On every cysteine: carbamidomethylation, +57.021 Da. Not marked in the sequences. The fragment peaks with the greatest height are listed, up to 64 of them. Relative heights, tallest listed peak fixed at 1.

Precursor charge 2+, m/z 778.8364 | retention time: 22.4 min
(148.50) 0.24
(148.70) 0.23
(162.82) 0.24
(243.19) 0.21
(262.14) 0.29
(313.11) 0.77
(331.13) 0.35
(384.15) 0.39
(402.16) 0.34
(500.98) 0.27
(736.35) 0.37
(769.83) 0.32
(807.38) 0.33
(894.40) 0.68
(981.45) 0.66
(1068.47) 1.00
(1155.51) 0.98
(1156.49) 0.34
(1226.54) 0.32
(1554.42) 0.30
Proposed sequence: ESNASSSSAGSSKDDK - near certain, 99%
Mods: none
Explained intensity: 79%
Bonds covered: 8 of 15
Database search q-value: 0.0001
Observed mass: 1555.658 Da
Annotated peaks: 262.14: y2, 313.11: b3-H2O, 331.13: b3, 384.15: b4-H2O, 402.16: b4, 736.35: y7, 769.83: precursor-H2O(2+), 807.38: y8, 894.40: y9, 981.45: y10, 1068.47: y11, 1155.51: y12, 1226.54: y13

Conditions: The proteins underwent trypsin digestion. The fragmentation method was HCD, and the measurements were made on Q Exactive.